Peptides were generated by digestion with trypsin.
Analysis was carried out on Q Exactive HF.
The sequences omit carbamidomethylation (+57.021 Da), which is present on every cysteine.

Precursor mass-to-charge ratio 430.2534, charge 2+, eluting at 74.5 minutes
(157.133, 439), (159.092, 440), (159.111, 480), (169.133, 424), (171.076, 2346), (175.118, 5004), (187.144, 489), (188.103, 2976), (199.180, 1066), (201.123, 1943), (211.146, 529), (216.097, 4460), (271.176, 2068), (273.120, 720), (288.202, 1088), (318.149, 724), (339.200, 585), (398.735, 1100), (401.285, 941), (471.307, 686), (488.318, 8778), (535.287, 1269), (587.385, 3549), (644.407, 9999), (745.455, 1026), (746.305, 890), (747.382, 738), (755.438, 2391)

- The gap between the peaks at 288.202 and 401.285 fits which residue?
  Spacing 113.083 -> leucine or isoleucine (L/I), residue mass 113.084.

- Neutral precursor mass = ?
  A neutral mass of 858.492 Da follows from (m/z − 1.00728) × 2.

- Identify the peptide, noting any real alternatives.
    NTGVSLIR [0.99]

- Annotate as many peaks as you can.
  175.118 [y1] | 188.103 [a2] | 201.123 [int. SL] | 216.097 [b2] | 271.176 [y2-NH3] | 273.120 [b3] | 288.202 [y2] | 401.285 [y3] | 488.318 [y4] | 587.385 [y5] | 644.407 [y6] | 745.455 [y7]

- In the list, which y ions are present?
  y1, y2, y3, y4, y5, y6 and y7.

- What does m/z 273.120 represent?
  m/z 273.120 is assigned as b3, that is, the first 3 residues (NTG), charge 1+.

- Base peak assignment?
  m/z: 644.407 | Ion: y6 | Description: the last 6 residues (GVSLIR), charge 1+

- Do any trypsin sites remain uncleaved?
  Count: 0.